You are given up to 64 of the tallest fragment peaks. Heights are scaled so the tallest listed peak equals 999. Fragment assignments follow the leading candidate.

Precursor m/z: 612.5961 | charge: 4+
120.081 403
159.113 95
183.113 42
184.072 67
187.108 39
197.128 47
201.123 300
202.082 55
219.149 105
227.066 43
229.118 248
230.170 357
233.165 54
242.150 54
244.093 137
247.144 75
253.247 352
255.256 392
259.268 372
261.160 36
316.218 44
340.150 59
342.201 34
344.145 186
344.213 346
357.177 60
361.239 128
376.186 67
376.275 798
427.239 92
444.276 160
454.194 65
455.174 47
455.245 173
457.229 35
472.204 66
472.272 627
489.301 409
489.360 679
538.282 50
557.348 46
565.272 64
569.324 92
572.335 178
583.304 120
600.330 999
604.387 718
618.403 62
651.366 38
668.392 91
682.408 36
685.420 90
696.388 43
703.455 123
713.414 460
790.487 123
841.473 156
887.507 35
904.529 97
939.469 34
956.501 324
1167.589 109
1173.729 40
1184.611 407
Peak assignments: 120.081 is imm(F); 159.113 is internal-SV-CO; 184.072 is internal-NS-H2O; 187.108 is internal-SV; 201.123 is internal-DL-CO; 202.082 is internal-NS; 219.149 is internal-FV-CO; 229.118 is internal-DL; 230.170 is whole tag; 233.165 is internal-LF-CO; 242.150 is internal-QL; 244.093 is internal-QD; 247.144 is internal-FV; 261.160 is internal-LF; 316.218 is a1; 342.201 is internal-LDL; 344.145 is internal-DLD; 344.213 is b1; 357.177 is internal-LQD; 376.186 is internal-DLF; 376.275 is y1; 444.276 is a2; 455.245 is b2-NH3; 457.229 is internal-DLDL; 472.204 is internal-QDLD; 472.272 is b2; 489.360 is y2; 572.335 is a3; 583.304 is b3-NH3; 600.330 is b3; 604.387 is y3; 685.420 is a4; 696.388 is b4-NH3; 703.455 is y4; 713.414 is b4; 790.487 is y5; 841.473 is b5; 887.507 is y6-NH3; 904.529 is y6; 939.469 is b6-NH3; 956.501 is b6; 1167.589 is b8-NH3; 1184.611 is b8
Best match: (+229.16)-NQQLQDLDLFVNSVDLK(+229.16) (low, 50%); else (+229.16)-NQQLQDLDIFVNSVDIK(+229.16) (low, 50%)
The I/L forms fit the peaks equally well.
Observed mass: 2446.355 Da

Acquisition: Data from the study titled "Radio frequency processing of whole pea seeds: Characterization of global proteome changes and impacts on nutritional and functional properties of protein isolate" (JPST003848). Sample species: Lathyrus oleraceus subsp. oleraceus. Sample details: material: seed protein isolate. The enzyme used for digestion was trypsin. What were the spectra measured on? Q Exactive.